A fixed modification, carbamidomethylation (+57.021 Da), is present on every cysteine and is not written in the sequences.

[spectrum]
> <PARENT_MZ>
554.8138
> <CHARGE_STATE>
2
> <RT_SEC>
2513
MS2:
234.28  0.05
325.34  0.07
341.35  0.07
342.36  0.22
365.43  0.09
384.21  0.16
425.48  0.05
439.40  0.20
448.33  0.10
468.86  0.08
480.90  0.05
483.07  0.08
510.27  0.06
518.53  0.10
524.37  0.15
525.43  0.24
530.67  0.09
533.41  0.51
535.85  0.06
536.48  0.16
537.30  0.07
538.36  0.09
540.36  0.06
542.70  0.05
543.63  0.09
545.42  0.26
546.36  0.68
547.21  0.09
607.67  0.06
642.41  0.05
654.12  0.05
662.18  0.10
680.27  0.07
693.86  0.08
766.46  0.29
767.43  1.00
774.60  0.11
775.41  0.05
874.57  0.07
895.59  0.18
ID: VNQPASFAIR[Label:13C(6)]
Estimated confidence: very strong, 98%
Calculated mass: 1107.6132 Da
Error: -0.2 ppm
Intensity explained: 32%
Bond coverage: 5 of 9
From protein: Filamin-B (Flnb, Q80X90)
Residues: 2302-2311
Species: Mus musculus
Order taken from the database: V1-N2, S6-F7, A8-R10
Peak annotations: y3 +AIR[Label:13C(6)] = 365.43; y7 = 767.43; y8 +Q = 895.59; y8^2 = 448.33; b3 +VNQ = 342.36; b4 +P = 439.40; b5 +A = 510.27; b3-17 = 325.34

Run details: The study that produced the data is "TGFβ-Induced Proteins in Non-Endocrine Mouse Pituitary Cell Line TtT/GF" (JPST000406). The sample was sourced from Mus musculus. Sample conditions: strain: TtT/GF; material: cultured cells; silac mix: vehicle (light) and SB431542 TGFβ receptor I inhibitor (heavy); fraction: fraction 13. The sample was digested using trypsin. The spectra were recorded on LTQ Orbitrap. Expect fragment mass errors of up to 0.5 m/z.